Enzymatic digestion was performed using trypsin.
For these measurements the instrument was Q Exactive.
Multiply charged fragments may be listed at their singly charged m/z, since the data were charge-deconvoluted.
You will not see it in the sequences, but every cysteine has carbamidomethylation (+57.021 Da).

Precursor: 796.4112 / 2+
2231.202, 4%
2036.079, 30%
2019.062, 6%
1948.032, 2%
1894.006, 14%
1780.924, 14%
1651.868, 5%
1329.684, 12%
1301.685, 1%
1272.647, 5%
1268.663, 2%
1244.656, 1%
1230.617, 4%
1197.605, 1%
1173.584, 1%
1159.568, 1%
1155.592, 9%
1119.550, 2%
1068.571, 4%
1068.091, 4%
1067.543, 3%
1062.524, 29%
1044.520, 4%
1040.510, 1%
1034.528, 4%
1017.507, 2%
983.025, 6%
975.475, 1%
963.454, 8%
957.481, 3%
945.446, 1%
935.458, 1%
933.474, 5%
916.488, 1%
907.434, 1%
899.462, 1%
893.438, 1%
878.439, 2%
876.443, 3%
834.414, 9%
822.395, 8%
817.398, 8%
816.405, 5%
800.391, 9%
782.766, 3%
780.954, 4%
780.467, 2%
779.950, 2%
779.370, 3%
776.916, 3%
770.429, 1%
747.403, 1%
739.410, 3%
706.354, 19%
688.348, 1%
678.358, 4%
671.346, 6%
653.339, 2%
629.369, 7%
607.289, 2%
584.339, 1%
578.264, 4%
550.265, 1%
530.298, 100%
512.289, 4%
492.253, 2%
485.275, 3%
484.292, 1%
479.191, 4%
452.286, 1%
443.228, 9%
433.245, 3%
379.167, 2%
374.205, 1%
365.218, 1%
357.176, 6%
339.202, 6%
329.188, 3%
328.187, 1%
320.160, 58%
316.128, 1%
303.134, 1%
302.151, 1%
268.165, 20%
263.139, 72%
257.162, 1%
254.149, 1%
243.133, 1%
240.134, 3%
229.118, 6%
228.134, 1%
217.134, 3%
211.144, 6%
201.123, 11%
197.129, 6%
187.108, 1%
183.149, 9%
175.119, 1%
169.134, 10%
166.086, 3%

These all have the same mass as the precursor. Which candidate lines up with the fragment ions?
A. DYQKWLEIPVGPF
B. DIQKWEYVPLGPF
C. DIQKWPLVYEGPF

Answer: B
The b and y ion matches total 9 for A, 16 for B and 9 for C.

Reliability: 0.99
Interpreted peaks: 166.086 is y1; 263.139 is y2; 320.160 is y3; 433.245 is y4; 530.298 is y5; 629.369 is y6; 229.118 is b2; 357.176 is b3; 485.275 is b4; 671.346 is b5; 800.391 is b6; 963.454 is b7; 1062.524 is b8; 1159.568 is b9; 1272.647 is b10; 1329.684 is b11; 302.151 is y3-H2O; 653.339 is b5-H2O; 945.446 is b7-H2O; 1044.520 is b8-H2O; 201.123 is a2; 935.458 is a7; 1034.528 is a8; 1301.685 is a11; 169.134 is int. VP-CO; 183.149 is int. PL-CO; 197.129 is int. VP; 211.144 is int. PL; 257.162 is int. QK; 268.165 is int. PLG; 316.128 is int. WE; 365.218 is int. PLGP; 479.191 is int. WEY; 578.264 is int. WEYV; 607.289 is int. KWEY